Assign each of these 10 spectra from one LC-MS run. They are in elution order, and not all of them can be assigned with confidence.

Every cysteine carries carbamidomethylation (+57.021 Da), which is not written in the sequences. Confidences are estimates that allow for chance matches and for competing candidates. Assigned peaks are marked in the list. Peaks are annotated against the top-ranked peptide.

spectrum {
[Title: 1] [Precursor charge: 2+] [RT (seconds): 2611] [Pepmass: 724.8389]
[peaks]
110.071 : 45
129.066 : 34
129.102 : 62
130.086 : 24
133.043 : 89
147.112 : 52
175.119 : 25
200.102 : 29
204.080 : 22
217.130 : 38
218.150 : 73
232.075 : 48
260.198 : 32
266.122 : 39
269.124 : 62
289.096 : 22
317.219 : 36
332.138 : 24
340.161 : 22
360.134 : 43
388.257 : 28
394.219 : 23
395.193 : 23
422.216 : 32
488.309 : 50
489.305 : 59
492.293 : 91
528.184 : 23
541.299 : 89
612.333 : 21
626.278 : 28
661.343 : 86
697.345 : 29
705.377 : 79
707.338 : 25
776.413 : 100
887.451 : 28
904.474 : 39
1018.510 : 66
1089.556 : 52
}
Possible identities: unidentified
Measured neutral mass: 1447.663 Da

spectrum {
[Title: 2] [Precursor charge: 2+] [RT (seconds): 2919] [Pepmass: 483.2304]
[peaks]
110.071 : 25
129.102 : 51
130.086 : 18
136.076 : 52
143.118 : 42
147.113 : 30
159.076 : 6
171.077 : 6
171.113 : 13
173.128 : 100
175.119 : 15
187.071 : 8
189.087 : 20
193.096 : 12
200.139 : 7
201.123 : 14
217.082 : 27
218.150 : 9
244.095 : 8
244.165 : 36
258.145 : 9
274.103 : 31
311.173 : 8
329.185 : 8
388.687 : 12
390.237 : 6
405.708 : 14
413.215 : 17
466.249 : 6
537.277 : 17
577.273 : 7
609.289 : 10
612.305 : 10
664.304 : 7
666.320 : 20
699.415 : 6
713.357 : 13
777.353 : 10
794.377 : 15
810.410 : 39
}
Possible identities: no peptide assigned
Measured neutral mass: 964.446 Da

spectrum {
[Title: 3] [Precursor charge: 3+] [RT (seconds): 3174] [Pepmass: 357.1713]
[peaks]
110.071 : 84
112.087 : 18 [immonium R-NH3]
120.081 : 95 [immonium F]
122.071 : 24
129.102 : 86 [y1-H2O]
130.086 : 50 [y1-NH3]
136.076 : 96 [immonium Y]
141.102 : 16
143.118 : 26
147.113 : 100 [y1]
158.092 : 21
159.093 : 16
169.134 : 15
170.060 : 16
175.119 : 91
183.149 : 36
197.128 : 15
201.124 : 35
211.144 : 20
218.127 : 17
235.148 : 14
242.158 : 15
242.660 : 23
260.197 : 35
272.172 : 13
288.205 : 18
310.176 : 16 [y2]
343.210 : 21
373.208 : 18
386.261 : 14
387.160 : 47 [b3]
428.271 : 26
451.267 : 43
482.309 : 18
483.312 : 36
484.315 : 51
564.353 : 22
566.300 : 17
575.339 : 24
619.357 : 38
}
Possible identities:
#1 DRDPEFYK, possible
Measured neutral mass: 1068.492 Da

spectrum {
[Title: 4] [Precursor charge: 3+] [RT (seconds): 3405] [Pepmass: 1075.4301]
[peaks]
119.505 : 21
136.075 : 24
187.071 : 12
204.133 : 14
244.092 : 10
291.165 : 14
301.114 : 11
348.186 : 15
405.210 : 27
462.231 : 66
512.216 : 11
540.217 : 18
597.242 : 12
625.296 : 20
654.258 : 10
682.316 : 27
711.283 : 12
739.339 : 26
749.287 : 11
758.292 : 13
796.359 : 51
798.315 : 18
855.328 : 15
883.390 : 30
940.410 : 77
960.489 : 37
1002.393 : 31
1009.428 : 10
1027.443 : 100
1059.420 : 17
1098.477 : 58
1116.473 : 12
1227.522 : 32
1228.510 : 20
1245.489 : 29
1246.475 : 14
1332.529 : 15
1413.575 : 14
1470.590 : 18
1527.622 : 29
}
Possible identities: no reliable match
Measured neutral mass: 3223.268 Da

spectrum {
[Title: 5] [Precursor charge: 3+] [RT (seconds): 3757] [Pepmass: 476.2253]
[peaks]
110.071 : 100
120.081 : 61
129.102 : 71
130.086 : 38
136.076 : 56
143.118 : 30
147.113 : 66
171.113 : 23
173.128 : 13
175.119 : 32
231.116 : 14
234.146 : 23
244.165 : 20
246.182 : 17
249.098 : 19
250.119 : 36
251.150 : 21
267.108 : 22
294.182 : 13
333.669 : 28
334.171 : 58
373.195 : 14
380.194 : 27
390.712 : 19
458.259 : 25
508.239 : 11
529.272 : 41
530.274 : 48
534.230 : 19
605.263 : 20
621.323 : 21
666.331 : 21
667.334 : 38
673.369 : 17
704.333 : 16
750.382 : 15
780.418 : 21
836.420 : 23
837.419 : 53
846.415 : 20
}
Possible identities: unknown
Measured neutral mass: 1425.654 Da

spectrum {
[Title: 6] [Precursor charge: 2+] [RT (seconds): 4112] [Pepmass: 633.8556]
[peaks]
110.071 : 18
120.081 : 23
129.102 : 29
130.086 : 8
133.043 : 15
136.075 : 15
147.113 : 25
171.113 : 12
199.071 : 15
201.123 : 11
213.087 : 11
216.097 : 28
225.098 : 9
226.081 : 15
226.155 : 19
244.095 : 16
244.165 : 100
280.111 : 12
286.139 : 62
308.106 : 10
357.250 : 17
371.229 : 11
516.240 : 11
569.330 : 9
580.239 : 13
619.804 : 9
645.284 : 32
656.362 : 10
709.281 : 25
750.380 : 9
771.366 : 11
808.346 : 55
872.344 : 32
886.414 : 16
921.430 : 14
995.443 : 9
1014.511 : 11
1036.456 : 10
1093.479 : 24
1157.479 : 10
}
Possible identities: no peptide assigned
Measured neutral mass: 1265.697 Da
Some peaks fit a peptide that may have been co-isolated: NECFLSHKDDSPDLPK, 3+, precursor 634.63. Ions: 147.11 y1, 244.10 b2, 244.17 y2, 357.25 y3, 569.33 y5, 656.36 y6, 886.41 y8, 1014.51 y9

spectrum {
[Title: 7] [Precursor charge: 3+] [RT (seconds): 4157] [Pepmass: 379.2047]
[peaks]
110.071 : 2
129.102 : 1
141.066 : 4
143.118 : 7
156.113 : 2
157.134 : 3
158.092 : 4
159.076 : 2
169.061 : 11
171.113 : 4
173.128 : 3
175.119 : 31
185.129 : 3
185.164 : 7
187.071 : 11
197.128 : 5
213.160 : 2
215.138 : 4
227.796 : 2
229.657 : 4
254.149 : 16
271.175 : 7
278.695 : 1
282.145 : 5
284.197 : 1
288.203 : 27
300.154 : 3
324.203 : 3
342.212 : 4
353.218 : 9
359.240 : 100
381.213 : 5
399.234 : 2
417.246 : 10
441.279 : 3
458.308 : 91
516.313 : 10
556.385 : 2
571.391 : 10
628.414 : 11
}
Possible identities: none found
Measured neutral mass: 1134.592 Da
Some peaks fit a peptide that may have been co-isolated: EGIVALR, 2+, precursor 379.23. Ions: 175.12 y1, 187.07 b2, 288.20 y2, 300.15 b3, 359.24 y3, 458.31 y4, 571.39 y5, 628.41 y6

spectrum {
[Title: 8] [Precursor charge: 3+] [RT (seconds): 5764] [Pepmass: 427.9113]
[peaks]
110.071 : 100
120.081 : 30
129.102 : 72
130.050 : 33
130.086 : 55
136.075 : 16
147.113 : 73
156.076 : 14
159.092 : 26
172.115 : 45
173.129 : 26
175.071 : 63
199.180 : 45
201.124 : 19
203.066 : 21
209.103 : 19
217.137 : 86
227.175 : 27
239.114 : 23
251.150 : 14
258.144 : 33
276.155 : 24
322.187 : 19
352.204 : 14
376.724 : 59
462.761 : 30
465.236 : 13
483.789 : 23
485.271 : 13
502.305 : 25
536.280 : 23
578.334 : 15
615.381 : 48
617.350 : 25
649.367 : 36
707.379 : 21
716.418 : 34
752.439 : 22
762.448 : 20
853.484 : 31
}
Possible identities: not identified
Measured neutral mass: 1280.712 Da

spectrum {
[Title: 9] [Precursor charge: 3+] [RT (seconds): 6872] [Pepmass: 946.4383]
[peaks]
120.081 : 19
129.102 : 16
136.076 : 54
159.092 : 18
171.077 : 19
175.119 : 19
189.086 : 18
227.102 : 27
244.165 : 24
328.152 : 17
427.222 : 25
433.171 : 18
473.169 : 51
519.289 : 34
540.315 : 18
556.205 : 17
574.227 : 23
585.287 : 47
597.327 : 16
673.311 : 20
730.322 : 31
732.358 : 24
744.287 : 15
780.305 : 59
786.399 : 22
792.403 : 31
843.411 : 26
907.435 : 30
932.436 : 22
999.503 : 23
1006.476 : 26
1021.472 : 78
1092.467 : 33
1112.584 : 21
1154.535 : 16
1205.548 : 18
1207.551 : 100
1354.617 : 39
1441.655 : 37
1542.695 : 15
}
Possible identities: unknown
Measured neutral mass: 2836.293 Da
Some peaks fit a peptide that may have been co-isolated: LCYHVLGTDQSEDILCAEFPDEPK, 3+, precursor 946.09. Ions: 244.17 y2, 585.29 y5, 673.31 b5, 732.36 y6, 786.40 b6, 932.44 y8, 1092.47 y9, 1205.55 y10

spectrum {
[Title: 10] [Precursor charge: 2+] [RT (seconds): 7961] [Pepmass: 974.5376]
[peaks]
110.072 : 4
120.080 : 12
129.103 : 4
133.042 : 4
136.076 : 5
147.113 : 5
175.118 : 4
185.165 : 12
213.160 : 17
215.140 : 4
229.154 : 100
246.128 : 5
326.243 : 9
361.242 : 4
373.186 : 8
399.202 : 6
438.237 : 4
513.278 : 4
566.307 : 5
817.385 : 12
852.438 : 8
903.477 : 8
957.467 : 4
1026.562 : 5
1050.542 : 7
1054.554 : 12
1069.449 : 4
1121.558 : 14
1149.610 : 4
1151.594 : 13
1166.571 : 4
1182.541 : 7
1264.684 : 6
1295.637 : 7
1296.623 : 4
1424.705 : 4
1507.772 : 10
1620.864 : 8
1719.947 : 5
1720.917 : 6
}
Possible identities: no reliable match
Measured neutral mass: 1947.061 Da
Some peaks fit a peptide that may have been co-isolated: EPAFPFQPGSITEVCITFDQADLTIK, 3+, precursor 975.48. Ions: 147.11 y1, 361.24 y3, 817.39 b7, 903.48 y8, 1050.54 y9, 1151.59 y10, 1264.68 y11, 1424.71 y12

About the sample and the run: The sample analysed here came from Mus musculus. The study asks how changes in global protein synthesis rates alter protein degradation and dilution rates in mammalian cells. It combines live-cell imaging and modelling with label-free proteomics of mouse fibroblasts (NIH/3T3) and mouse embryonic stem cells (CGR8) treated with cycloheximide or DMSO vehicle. Peptides were produced with trypsin as the protease. Fragment spectra were generated by HCD and measured on Orbitrap Exploris 480.